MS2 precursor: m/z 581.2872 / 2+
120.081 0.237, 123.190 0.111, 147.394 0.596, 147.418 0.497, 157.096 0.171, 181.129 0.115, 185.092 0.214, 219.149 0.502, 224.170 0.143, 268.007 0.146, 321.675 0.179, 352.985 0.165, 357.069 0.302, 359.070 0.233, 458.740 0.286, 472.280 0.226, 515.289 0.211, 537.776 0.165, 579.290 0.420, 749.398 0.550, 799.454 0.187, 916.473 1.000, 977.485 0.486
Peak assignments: 579.290: y5; 749.398: y7 +GI; 977.485: y9 +NN; 537.776: y10++ +P; 185.092: b2 +SP; 157.096: a2
Sequence: SPNNGISM[Oxidation]AVR (highly likely, 90%)
Modified residues: oxidation on M8
Mass error: -0.8 ppm
Cleavages seen: 4 of 10
Species: Trichoplusia ni
Precursor neutral mass: 1160.560 Da
Residues the ladder does not order: G5-I6, S7-R11

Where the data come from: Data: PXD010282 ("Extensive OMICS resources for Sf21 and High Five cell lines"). Organisms in this study: Spodoptera frugiperda and Trichoplusia ni. Digestion protease: trypsin. Where isotope peaks gave a fragment's charge, it was converted to its singly charged m/z.